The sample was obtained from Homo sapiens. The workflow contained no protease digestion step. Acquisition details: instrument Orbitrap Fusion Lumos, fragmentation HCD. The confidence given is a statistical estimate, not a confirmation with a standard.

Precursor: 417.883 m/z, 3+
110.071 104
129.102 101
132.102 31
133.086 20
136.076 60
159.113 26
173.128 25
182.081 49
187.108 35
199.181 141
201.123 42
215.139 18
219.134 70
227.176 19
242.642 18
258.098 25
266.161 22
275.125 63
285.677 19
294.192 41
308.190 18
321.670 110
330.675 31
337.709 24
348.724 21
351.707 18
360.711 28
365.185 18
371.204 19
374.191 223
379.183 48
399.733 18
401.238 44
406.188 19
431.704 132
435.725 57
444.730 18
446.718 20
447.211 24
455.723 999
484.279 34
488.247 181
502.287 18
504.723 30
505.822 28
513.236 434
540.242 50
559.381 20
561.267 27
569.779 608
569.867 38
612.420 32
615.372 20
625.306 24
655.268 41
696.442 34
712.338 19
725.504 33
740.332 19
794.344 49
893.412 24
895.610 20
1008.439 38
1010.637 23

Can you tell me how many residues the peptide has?
The peptide has 10 residues.

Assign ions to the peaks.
{"y1": 182.081, "y4": 540.242, "y5": 655.268, "y6++": 406.188, "y7++": 455.723, "y8++": 513.236, "y9++": 569.779, "b2": 227.176, "y6-NH3": 794.344, "y7-NH3": 893.412, "y7-H2O++": 446.718, "y7-NH3++": 447.211, "y8-NH3": 1008.439, "y8-NH3++": 504.723, "y9-NH3++": 561.267, "a2": 199.181, "internal DVR": 371.204, "imm Y": 136.076}

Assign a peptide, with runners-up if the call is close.
LLDVRDRDSY
Estimated probability: 99%